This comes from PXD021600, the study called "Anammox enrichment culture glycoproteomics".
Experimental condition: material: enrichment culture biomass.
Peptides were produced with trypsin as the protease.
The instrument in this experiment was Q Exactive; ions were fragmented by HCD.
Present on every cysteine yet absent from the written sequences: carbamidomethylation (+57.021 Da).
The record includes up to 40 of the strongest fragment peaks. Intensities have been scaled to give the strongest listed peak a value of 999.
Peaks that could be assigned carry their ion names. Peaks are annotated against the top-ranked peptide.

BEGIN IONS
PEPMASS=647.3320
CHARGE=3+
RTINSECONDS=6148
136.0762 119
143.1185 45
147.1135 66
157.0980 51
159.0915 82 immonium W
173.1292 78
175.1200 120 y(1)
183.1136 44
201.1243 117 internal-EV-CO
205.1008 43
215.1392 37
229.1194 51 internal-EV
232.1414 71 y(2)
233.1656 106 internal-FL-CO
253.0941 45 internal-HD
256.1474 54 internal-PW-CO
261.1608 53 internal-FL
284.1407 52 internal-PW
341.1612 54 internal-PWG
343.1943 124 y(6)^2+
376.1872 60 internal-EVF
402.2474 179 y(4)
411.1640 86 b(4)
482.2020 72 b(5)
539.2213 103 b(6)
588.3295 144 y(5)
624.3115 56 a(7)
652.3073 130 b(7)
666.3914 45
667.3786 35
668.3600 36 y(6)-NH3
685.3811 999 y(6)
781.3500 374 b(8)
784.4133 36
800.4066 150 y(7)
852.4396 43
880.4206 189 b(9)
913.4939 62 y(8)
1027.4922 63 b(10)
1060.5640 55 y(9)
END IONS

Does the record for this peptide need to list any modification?
None to report.

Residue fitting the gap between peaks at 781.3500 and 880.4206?
Spacing 99.0706 -> valine (V), residue mass 99.0684.

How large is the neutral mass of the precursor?
The expression (m/z − 1.00728) × 3 evaluates to 1938.974 Da.

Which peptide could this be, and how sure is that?
ASHDAGLEVFLDPWGIGR [0.99]

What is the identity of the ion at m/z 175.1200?
At m/z 175.1200 the ion is y(1), which denotes the last residue (R), charge 1+.